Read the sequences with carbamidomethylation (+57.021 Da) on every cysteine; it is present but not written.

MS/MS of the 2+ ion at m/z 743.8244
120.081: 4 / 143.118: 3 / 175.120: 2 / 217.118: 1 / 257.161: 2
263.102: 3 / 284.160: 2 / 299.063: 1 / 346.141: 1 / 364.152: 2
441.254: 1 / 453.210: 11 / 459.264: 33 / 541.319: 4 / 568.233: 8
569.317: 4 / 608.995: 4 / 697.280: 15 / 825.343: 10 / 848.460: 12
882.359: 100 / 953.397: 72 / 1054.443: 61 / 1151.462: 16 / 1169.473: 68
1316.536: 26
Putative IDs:
1. GLFDTAGQEDYDR (99%)
Formula: C63H91N17O25; Monoisotopic mass: 1485.6372 Da; Precursor error: -2.0 ppm; Intensity explained: 86%; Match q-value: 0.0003; From protein: Cell division control protein 42 homolog (CDC42, P60953); Protein positions: 54-66; Species: Homo sapiens; Neutral mass: 1485.634 Da; Peptide ends: one end was not made by the enzyme; Stretches of unproven order: G1-L2, Y11-D12
Fragment annotation: 120.081 [imm F]; 143.118 [a2+]; 175.120 [y1+]; 263.102 [int. FD]; 346.141 [int. FDT-H2O]; 364.152 [int. FDT]; 453.210 [y3+]; 568.233 [y4+]; 697.280 [y5+]; 825.343 [y6+]; 882.359 [y7+]; 953.397 [y8+]; 1054.443 [y9+]; 1151.462 [y10-H2O+]; 1169.473 [y10+]; 1316.536 [y11+]

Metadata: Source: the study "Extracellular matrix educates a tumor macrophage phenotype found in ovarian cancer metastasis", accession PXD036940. The sample was prepared from Homo sapiens. Recorded for this sample: clinical group: ovarian cancer metastasis; extract: ECM enrichment, urea solubilization, trypsin digest. The proteins were cleaved with trypsin. The spectra were recorded on Q Exactive.